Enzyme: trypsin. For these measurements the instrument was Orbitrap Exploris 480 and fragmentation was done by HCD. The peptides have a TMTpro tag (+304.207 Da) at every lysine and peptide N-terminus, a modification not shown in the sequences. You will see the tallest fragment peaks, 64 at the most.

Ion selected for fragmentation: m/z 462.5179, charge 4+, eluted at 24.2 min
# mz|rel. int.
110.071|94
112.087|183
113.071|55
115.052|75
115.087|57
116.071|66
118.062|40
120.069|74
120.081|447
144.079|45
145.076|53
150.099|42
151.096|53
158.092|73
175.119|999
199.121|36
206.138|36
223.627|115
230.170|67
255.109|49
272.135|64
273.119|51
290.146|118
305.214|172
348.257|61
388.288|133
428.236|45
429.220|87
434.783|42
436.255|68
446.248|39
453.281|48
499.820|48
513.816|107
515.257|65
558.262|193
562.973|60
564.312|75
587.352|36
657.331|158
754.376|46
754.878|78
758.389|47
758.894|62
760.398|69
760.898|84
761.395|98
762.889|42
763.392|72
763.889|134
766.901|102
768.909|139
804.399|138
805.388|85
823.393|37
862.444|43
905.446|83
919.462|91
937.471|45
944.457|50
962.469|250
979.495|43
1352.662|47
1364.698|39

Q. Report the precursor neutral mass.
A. Mass (neutral) 1846.042 Da, computed as (m/z − 1.00728) × 4.

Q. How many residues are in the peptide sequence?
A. 10 residues.

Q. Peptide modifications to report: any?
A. No, there is none to report.

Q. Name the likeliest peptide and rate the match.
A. MKGTFVERDR
Est. probability: 99%

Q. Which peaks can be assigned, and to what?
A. 175.119 [y1], 290.146 [y2], 446.248 [y3], 223.627 [y3^2], 979.495 [y8], 436.255 [b1], 434.783 [b2^2], 513.816 [b4^2], 587.352 [b5^2], 158.092 [y1-NH3], 272.135 [y2-H2O], 273.119 [y2-NH3], 428.236 [y3-H2O], 429.220 [y3-NH3], 558.262 [y4-NH3], 657.331 [y5-NH3], 804.399 [y6-NH3], 905.446 [y7-NH3], 962.469 [y8-NH3], 112.087 [immonium R-NH3], 120.081 [immonium F], 305.214 [whole tag]

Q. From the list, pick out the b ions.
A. b1, b2, b4 and b5.

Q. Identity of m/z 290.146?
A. That's y2 at m/z 290.146, in other words the last 2 residues (DR), charge 1+.

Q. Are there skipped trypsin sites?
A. After K2 and R8; 2 in total.